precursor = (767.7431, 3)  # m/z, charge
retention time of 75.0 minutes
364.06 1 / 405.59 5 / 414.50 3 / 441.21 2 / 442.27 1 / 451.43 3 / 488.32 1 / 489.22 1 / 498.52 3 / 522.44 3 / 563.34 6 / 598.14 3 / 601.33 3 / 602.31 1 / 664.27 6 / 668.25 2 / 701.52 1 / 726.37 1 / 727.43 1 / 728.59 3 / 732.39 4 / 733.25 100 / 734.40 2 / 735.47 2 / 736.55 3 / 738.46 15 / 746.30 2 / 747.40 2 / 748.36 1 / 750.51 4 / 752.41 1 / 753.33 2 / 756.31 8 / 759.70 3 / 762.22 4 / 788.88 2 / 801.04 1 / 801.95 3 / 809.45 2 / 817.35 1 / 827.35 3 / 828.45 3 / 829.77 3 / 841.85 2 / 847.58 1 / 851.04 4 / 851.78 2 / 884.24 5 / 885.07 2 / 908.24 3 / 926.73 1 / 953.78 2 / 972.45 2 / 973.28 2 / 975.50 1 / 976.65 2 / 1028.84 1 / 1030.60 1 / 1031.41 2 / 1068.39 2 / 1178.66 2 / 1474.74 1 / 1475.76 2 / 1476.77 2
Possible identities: {"(tmtpro)-HVGQTPAESDFQVLEIAR": "very strong"}
PTMs: a TMTpro tag on the N-terminus; Error: -0.5 ppm; Share of listed intensity explained: 5%; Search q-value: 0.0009; Source protein: FERM, ARHGEF and pleckstrin domain-containing protein 2 (FARP2, O94887); Taxon: Homo sapiens
Fragment assignments:
364.06 1 <unknown> / 405.59 5 <unknown> / 414.50 3 <unknown> / 441.21 2 <unknown> / 442.27 1 <unknown> / 451.43 3 <unknown> / 488.32 1 <unknown> / 489.22 1 <unknown> / 498.52 3 <unknown> / 522.44 3 <unknown> / 563.34 6 <unknown> / 598.14 3 <unknown> / 601.33 3 <y5> / 602.31 1 <y5 M+1> / 664.27 6 <unknown> / 668.25 2 <unknown> / 701.52 1 <unknown> / 726.37 1 <unknown> / 727.43 1 <unknown> / 728.59 3 <unknown> / 732.39 4 <unknown> / 733.25 100 <unknown> / 734.40 2 <unknown> / 735.47 2 <unknown> / 736.55 3 <unknown> / 738.46 15 <unknown> / 746.30 2 <unknown> / 747.40 2 <unknown> / 748.36 1 <unknown> / 750.51 4 <unknown> / 752.41 1 <unknown> / 753.33 2 <unknown> / 756.31 8 <unknown> / 759.70 3 <unknown> / 762.22 4 <unknown> / 788.88 2 <unknown> / 801.04 1 <unknown> / 801.95 3 <unknown> / 809.45 2 <unknown> / 817.35 1 <unknown> / 827.35 3 <b5> / 828.45 3 <y7> / 829.77 3 <unknown> / 841.85 2 <unknown> / 847.58 1 <unknown> / 851.04 4 <b13^2+> / 851.78 2 <unknown> / 884.24 5 <unknown> / 885.07 2 <unknown> / 908.24 3 <unknown> / 926.73 1 <unknown> / 953.78 2 <unknown> / 972.45 2 <unknown> / 973.28 2 <unknown> / 975.50 1 <unknown> / 976.65 2 <unknown> / 1028.84 1 <unknown> / 1030.60 1 <unknown> / 1031.41 2 <unknown> / 1068.39 2 <unknown> / 1178.66 2 <unknown> / 1474.74 1 <unknown> / 1475.76 2 <unknown> / 1476.77 2 <unknown>

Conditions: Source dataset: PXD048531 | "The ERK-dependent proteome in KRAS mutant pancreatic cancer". The sample was obtained from Homo sapiens. Recorded for this sample: material: cultured cells; health: pancreatic ductal adenocarcinoma (KRAS mutant); extract: total peptides (global proteome); multiplexed conditions: SCH772984 1 uM vs vehicle (DMSO), 1 h and 24 h; fraction: 15. Protein cleavage by trypsin. Precursors were fragmented using CID; instrument: Orbitrap Fusion Lumos. Fragments were measured at unit resolution, so match them within 0.5 m/z.